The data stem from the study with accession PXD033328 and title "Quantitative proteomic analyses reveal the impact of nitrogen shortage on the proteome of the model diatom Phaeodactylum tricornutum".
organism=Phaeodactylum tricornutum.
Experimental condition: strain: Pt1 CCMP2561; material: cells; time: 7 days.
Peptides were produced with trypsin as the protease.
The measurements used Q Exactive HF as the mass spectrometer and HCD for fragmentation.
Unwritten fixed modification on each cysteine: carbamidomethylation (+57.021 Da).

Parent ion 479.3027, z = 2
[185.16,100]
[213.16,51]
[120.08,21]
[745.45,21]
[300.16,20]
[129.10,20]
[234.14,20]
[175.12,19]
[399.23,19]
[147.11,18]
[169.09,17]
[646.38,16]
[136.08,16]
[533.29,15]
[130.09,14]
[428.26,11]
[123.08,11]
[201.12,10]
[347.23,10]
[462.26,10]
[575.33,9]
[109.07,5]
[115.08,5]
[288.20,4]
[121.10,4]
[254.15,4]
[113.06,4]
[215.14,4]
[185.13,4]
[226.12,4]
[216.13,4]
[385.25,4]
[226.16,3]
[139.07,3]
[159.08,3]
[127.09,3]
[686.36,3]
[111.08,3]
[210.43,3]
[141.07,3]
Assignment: VIVLADISK, probability 99%
PTMs: none
Explained intensity: 68%
Bonds covered: 7 of 8
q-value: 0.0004
Residues whose order the peaks leave open: V1-I2
Peak assignments: {"y1": 147.11, "y2": 234.14, "y3": 347.23, "y4": 462.26, "y5": 533.29, "y6": 646.38, "y7": 745.45, "b2": 213.16, "y1-H2O": 129.10, "y1-NH3": 130.09, "y2-H2O": 216.13, "a2": 185.16, "int. LA": 185.13, "int. IS": 201.12, "int. LAD": 300.16, "int. VLAD": 399.23}